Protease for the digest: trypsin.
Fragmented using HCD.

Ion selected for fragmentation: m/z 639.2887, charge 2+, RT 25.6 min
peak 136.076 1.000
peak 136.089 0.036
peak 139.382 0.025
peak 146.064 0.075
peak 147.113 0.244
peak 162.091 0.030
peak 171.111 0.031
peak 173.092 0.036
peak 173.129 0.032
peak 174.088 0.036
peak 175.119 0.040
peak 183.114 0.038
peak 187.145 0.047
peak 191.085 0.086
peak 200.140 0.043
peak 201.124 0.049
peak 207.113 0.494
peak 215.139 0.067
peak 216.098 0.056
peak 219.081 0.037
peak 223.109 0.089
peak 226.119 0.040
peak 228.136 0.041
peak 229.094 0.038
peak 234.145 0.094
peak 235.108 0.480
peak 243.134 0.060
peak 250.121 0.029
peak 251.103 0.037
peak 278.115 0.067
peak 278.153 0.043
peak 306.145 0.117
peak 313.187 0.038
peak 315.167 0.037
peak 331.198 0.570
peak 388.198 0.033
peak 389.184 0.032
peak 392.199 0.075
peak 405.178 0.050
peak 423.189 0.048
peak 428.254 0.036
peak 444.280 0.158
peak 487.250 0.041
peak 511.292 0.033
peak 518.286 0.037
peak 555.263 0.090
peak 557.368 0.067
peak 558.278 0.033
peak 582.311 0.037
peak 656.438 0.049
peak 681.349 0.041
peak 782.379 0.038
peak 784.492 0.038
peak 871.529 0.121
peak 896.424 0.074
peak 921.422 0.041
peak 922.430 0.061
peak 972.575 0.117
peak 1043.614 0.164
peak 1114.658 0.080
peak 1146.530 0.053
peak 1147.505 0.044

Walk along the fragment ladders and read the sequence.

In neutral form, the 2+ precursor at m/z 639.2887 has a mass of 1276.563 Da.

y ladder (C-terminus first), start = water + proton (19.018):
y1 147.113: +128.095 = K
y2 278.153: +131.040 = M
y3 392.199: +114.046 = N
y4 555.263: +163.064 = Y
y6 782.379: +227.116 = a mass that would fit L/I + N, or Q + V
y7 896.424: +114.045 = N
y9 1146.530: +250.106 = a mass that would fit S + Y
From the final y ion to the full peptide (MH+): 131.04 = M

From these steps alone: M<gap 250.106>N<gap 227.116>YNMK.

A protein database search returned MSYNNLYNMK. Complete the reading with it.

250.106 = SY (calculated 250.095)
227.116 = NL (calculated 227.127)
Whole peptide: calculated 1276.558 Da, measured 1276.563.

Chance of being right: 99%
Peaks accounted for: {"y(1)": 147.113, "y(2)": 278.153, "y(3)": 392.199, "y(4)": 555.263, "y(6)": 782.379, "y(7)": 896.424, "y(9)": 1146.530, "b(2)": 219.081, "a(2)": 191.085, "immonium Y": 136.076}